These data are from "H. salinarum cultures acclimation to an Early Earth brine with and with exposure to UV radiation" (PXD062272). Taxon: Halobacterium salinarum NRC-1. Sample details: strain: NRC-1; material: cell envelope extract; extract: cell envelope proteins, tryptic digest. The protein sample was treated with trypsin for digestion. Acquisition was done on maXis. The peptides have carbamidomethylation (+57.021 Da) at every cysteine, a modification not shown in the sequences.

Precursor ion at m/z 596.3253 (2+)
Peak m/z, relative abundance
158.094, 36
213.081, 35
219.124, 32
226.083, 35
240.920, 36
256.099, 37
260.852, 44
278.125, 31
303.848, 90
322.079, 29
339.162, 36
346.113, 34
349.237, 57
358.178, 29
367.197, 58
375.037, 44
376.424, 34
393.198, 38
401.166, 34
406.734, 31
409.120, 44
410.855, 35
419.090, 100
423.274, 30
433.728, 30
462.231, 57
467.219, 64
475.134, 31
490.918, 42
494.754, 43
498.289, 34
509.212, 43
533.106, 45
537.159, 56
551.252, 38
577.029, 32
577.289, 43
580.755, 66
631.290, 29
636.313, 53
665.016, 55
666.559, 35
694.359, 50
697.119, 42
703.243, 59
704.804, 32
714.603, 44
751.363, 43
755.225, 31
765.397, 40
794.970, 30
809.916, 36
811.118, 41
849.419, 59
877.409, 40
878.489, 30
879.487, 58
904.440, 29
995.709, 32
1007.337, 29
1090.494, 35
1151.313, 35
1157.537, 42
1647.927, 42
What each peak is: 694.359: y6, 577.289: y5-H2O, 765.397: y7, 158.094: y1-NH3, 498.289: b5, 878.489: y8
Best match: EALLAVPDAHR
Match probability: 0.90
PTMs: none
Molecular formula: C52H86N16O16
Theoretical neutral mass: 1190.6408 Da
Error: -4.0 ppm
Backbone bonds with an ion: 3 of 10
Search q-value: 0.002
Protein: Phosphate transport system permease protein PstA (pstA1, Q9HML7)
Position in protein: 383-393
Organism: Halobacterium salinarum
Observed mass: 1190.636 Da
Residues the ladder does not order: E1-L3, V6-R11